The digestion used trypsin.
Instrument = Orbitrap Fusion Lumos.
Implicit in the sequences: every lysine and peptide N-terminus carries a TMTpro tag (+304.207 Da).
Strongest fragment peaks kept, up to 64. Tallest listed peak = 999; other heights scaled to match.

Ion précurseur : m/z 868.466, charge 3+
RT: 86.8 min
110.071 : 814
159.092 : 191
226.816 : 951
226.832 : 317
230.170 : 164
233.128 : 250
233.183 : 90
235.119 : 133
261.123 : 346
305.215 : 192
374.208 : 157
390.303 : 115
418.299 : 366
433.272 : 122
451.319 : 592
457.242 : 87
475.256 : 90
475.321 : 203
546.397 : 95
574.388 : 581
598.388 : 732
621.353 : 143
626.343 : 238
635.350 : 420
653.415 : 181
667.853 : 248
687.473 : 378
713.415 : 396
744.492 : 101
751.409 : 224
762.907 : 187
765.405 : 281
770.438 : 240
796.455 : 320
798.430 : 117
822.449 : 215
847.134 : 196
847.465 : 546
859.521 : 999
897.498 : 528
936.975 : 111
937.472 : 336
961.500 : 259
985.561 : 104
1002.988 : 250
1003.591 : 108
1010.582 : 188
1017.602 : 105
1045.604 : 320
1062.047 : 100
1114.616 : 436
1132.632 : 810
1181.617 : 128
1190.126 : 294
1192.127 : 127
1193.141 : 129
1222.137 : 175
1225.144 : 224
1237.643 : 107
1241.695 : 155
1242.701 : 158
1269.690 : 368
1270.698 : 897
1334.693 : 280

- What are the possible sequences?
  - LGVLGDWSHPYLTM[+15.9949]DFK	confident

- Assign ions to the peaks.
  Imm-H = 110.07 | Imm-W = 159.09 | internal PY-CO = 233.13 | internal HP = 235.12 | internal PY = 261.12 | tag ion = 305.22 | internal PYL = 374.21 | a1 = 390.30 | b1 = 418.30 | y1 = 451.32 | internal PYLT = 475.26 | b2 = 475.32 | a3 = 546.40 | b3 = 574.39 | y2 = 598.39 | b9-H2O++ = 626.34 | b9++ = 635.35 | y8++ = 667.85 | b4 = 687.47 | y3 = 713.42 | b5 = 744.49 | b11++ = 765.41 | y4-CH4SO = 796.46 | precursor-CH4SO+++ = 847.13 | precursor-CH4SO+++ iso1 = 847.47 | b6 = 859.52 | y5-CH4SO = 897.50 | y5 = 961.50 | y6-CH4SO = 1010.58 | a7 = 1017.60 | b7 = 1045.60 | b8-H2O = 1114.62 | b8 = 1132.63 | y7 = 1237.64 | a9 = 1241.70 | a9 iso1 = 1242.70 | b9 = 1269.69 | y8-CH4SO = 1270.70 | y8 = 1334.69

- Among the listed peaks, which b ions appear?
  b1, b2, b3, b4, b5, b6, b7, b8, b9 and b11.